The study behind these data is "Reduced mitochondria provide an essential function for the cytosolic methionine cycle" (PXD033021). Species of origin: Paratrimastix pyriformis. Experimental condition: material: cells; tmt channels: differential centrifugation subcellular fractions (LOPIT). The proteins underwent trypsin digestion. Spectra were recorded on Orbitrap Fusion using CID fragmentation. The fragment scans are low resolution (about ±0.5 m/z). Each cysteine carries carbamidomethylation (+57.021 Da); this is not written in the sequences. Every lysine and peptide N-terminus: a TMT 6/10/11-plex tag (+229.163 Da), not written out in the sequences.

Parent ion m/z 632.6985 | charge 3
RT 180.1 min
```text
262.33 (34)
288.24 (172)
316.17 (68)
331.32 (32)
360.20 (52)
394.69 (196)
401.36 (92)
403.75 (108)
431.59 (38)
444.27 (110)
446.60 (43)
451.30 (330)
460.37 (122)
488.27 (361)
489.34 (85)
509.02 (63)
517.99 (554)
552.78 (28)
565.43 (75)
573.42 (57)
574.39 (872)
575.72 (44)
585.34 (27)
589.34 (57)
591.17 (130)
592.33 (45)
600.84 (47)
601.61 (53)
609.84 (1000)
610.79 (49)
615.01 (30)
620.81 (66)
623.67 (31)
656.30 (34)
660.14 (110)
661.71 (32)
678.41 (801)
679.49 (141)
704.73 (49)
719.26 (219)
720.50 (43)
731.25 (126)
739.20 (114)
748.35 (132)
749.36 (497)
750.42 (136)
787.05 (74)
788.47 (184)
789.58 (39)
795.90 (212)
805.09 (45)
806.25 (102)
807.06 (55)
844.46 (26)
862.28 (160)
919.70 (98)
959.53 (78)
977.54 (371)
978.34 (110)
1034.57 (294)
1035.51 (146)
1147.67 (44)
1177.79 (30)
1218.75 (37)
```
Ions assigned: 288.24 = y2 +LR | 401.36 = y3 +L | 488.27 = y4 +S | 678.41 = y5 +W[+3.9949] | 749.36 = y6 +A | 862.28 = y7 +L | 977.54 = y8 +D | 1177.79 = y10 +SL | 589.34 = y10²⁺ | 331.32 = b1 +T | 444.27 = b2 +I | 591.17 = b3 +F | 719.26 = b4 +Q | 806.25 = b5 +S | 403.75 = b5²⁺ | 919.70 = b6 +L | 460.37 = b6²⁺ | 1034.57 = b7 +D | 517.99 = b7²⁺ | 1147.67 = b8 +L | 574.39 = b8²⁺ | 1218.75 = b9 +A | 609.84 = b9²⁺ | 748.35 = b11²⁺ +W[+3.9949]S | 805.09 = b12²⁺ +L | 731.25 = y6-H2O | 844.46 = y7-H2O | 959.53 = y8-H2O | 573.42 = b3-H2O | 788.47 = b5-H2O | 565.43 = b8-H2O²⁺ | 600.84 = b9-H2O²⁺ | 795.90 = b12-H2O²⁺ | 592.33 = b3 iso1 | 679.49 = y5 iso1 | 750.42 = y6 iso1 | 789.58 = b5-H2O iso1 | 807.06 = b5 iso1 | 978.34 = y8 iso1 | 1035.51 = b7 iso1
Candidates, best first:
1. TIFQSLDLAW[+3.9949]SLLR [0.90]
PTMs: oxidation to kynurenine on W10
Calculated monoisotopic mass: 1895.0719 Da
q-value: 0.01
From protein: Vacuolar proton pump subunit B (PAPYR_10012, A0ABQ8U8N5)
Measured neutral mass: 1895.074 Da